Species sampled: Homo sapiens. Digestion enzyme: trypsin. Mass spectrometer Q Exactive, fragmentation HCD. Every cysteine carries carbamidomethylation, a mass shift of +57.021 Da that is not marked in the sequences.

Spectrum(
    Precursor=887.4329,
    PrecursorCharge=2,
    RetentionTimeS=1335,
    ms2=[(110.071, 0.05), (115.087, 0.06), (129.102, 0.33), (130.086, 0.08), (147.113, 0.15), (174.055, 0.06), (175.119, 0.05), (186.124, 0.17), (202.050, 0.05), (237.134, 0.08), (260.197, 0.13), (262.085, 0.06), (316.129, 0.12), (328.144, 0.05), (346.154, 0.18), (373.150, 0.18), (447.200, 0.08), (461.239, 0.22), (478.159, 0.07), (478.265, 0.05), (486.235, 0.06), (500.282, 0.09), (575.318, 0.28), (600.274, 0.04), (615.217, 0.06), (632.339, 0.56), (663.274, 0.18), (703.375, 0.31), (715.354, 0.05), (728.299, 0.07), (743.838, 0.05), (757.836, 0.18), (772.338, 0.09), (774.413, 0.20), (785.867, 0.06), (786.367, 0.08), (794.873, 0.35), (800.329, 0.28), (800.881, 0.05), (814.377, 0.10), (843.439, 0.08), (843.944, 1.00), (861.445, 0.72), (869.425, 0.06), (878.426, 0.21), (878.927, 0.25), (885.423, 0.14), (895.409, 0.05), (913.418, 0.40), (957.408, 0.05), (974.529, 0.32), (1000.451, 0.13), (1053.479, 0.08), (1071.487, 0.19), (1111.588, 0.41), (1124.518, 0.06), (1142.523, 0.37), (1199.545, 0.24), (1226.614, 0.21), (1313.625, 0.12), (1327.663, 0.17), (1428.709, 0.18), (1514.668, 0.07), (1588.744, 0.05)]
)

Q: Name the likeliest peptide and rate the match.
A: GKCTTDHISAAGPW[Dioxidation]LK - 90%

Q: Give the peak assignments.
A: 110.071: imm(H), 129.102: y1-H2O, 130.086: y1-NH3, 147.113: y1, 186.124: b2, 260.197: y2, 262.085: int CT, 316.129: int PW[Dioxidation], 328.144: b3-H2O, 346.154: b3, 373.150: int GPW[Dioxidation], 447.200: b4, 461.239: y3-NH3, 478.159: int CTTD, 478.265: y3, 486.235: int GPW[Dioxidation]L, 575.318: y4, 600.274: b12++, 632.339: y5, 663.274: b6, 703.375: y6, 757.836: b14++, 772.338: a7, 774.413: y7, 785.867: y14-H2O++, 786.367: y14-NH3++, 794.873: y14++, 800.329: b7, 814.377: b15++, 843.439: y8-H2O, 861.445: y8, 878.426: precursor-H2O++, 878.927: precursor-H2O++ isotope, 885.423: a8, 895.409: b8-H2O, 913.418: b8, 974.529: y9, 1000.451: b9, 1053.479: b10-H2O, 1071.487: b10, 1111.588: y10, 1124.518: b11-H2O, 1142.523: b11, 1199.545: b12, 1226.614: y11, 1327.663: y12, 1428.709: y13, 1514.668: b14, 1588.744: y14

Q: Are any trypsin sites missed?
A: 1 skipped, after K2.

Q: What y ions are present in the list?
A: y1, y2, y3, y4, y5, y6, y7, y8, y9, y10, y11, y12, y13 and y14.

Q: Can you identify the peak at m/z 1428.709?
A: The identity of the m/z 1428.709 peak is y13: the last 13 residues (TTDHISAAGPWLK), charge 1+.